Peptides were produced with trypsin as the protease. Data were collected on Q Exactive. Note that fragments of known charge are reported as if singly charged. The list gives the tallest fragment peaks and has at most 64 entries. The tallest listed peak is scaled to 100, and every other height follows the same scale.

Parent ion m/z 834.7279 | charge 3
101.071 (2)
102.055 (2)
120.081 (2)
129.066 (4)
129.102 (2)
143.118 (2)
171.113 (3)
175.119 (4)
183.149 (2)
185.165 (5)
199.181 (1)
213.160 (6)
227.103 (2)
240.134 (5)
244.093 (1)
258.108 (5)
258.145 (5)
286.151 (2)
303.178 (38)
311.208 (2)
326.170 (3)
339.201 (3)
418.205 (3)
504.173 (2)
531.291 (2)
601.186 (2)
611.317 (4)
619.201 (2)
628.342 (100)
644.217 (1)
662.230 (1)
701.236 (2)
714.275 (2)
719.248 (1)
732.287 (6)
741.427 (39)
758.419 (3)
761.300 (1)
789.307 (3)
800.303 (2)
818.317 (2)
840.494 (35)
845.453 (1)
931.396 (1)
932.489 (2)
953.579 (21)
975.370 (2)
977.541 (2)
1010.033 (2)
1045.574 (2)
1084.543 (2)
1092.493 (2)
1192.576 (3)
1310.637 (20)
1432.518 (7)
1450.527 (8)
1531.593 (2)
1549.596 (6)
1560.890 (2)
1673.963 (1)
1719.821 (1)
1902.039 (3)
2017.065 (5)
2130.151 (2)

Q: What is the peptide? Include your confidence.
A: GAEMDDLGGESDDTGVLVIPLDQR
Confidence: confident

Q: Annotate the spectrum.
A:
ion	m/z
a2	101.071
imm(E)	102.055
b2	129.066
internal LG-CO	143.118
internal LG	171.113
y1	175.119
internal VL-CO	185.165
internal VL	213.160
internal TGV-H2O	240.134
internal DQ	244.093
b3	258.108
internal TGV	258.145
y2-NH3	286.151
y2	303.178
internal PLD	326.170
y3	418.205
b5	504.173
y4	531.291
y5-NH3	611.317
b6	619.201
y5	628.342
b7-H2O	714.275
b7	732.287
y6	741.427
b8	789.307
y7	840.494
y8	953.579
b10	975.370
b15-H2O	1432.518
b15	1450.527
b16-H2O	1531.593
b16	1549.596

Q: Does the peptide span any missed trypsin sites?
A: No missed cleavages.

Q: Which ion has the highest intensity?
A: The annotation at m/z 628.342 is y5, which stands for the last 5 residues (PLDQR), charge 1+.

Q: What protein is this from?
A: Sodium stibogluconate resistance protein (Tb07.27E10.660, Q57ZF5), residues 95 to 118.

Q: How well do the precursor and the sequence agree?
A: theoretical_mz=834.7270; error=+1.1 ppm.